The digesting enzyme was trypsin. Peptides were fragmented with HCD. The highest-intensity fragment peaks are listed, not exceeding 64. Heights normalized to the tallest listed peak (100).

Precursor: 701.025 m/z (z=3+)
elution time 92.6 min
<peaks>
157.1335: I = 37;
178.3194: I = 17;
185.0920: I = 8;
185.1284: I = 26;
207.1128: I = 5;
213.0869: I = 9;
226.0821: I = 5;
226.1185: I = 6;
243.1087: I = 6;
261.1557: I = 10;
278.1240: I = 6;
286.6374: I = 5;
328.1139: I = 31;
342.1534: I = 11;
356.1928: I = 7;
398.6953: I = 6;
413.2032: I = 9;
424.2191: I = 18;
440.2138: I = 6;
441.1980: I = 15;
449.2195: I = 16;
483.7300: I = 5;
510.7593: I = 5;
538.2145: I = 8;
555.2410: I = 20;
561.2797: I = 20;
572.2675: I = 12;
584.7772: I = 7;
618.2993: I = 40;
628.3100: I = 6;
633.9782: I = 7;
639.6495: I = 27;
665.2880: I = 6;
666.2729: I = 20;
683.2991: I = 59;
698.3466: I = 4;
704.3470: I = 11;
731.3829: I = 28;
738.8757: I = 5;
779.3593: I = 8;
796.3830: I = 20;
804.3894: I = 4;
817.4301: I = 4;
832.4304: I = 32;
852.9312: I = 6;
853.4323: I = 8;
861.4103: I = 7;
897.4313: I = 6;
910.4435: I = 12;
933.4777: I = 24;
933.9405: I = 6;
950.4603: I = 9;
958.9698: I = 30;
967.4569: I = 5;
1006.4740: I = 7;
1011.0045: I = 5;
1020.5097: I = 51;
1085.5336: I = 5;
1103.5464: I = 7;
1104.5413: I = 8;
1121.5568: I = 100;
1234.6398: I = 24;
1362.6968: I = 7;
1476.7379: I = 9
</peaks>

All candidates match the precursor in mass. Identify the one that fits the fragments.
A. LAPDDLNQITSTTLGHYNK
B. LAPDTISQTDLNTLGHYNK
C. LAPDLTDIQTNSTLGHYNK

Option A, LAPDDLNQITSTTLGHYNK. How many b and y ions match? 18 for A, 10 for B and 11 for C.

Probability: 99%
What each peak is: 261.1557 is y2+ | 424.2191 is y3+ | 561.2797 is y4+ | 618.2993 is y5+ | 731.3829 is y6+ | 832.4304 is y7+ | 933.4777 is y8+ | 1020.5097 is y9+ | 510.7593 is y9++ | 1121.5568 is y10+ | 1234.6398 is y11+ | 1362.6968 is y12+ | 1476.7379 is y13+ | 738.8757 is y13++ | 852.9312 is y15++ | 910.4435 is y16++ | 958.9698 is y17++ | 639.6495 is y17+++ | 185.1284 is b2+ | 1103.5464 is y10-H2O+ | 1104.5413 is y10-NH3+ | 950.4603 is y17-NH3++ | 157.1335 is a2+ | 185.0920 is int PD-CO | 213.0869 is int PD | 243.1087 is int NQ | 328.1139 is int PDD | 356.1928 is int LNQ | 441.1980 is int PDDL | 555.2410 is int PDDLN | 683.2991 is int PDDLNQ | 853.4323 is y15++ isotope